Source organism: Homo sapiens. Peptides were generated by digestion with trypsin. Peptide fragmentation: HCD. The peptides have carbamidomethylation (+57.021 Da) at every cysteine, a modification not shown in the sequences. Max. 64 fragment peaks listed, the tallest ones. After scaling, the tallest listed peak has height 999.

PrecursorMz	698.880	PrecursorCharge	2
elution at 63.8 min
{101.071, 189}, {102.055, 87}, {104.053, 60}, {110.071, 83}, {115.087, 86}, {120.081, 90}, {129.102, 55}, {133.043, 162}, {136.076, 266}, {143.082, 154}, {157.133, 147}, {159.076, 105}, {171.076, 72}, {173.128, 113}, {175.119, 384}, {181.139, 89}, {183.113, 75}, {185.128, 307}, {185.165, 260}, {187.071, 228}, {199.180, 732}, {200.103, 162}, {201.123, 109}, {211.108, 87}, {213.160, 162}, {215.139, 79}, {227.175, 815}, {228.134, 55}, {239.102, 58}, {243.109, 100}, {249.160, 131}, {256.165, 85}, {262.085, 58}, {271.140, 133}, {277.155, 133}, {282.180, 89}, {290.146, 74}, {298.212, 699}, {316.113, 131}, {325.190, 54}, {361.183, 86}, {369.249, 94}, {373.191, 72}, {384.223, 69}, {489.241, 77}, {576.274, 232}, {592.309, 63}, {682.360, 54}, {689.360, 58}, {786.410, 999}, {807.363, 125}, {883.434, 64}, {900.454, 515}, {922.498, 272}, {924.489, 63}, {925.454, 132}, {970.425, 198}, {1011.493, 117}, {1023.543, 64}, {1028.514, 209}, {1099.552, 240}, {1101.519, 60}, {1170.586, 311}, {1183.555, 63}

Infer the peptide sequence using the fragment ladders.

The 2+ precursor at m/z 698.880 corresponds to a neutral mass of 1395.745 Da.

y ions in order from the C-terminus, measured from water plus a proton (19.018):
y1 175.119: +156.101 = R
y2 290.146: +115.027 = D
y3 361.183: +71.037 = A
y4 489.241: +128.058 = Q
y5 576.274: +87.033 = S
y6 689.360: +113.086 = L/I
y7 786.410: +97.050 = P
y8 900.454: +114.044 = N
y9 1028.514: +128.060 = Q
y10 1099.552: +71.038 = A
y11 1170.586: +71.034 = A
Mass difference, last y ion to MH+: 226.17 = maybe L/I + L/I

b ions read from the N-terminal end; the starting point is a proton (1.007):
b2 227.175: +226.168 = maybe L/I + L/I
b3 298.212: +71.037 = A
b4 369.249: +71.037 = A

These singly charged ions give only part of the sequence: [226.168]AAQNPLSQADR. Leu and Ile weigh the same, so both are written L.

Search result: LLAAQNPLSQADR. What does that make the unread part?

The gap of 226.168 is LL, calculated 226.168.
The peptide's calculated mass is 1395.747 Da.

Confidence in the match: very strong
Annotated peaks:
  101.071 imm(Q)
  115.087 AA-28 internal
  143.082 AA internal
  157.133 LA-28 internal
  159.076 AD-28 internal
  173.128 LS-28 internal
  175.119 y1
  183.113 LS-18 internal
  185.128 LA internal
  187.071 AD internal
  199.180 a2
  200.103 AQ internal
  201.123 LS internal
  227.175 b2
  243.109 QN internal
  256.165 LAA internal
  271.140 AAQ internal
  290.146 y2
  298.212 b3
  361.183 y3
  369.249 b4
  384.223 LAAQ internal
  489.241 y4
  576.274 y5
  689.360 y6
  786.410 y7
  883.434 y8-17
  900.454 y8
  1011.493 y9-17
  1028.514 y9
  1099.552 y10
  1170.586 y11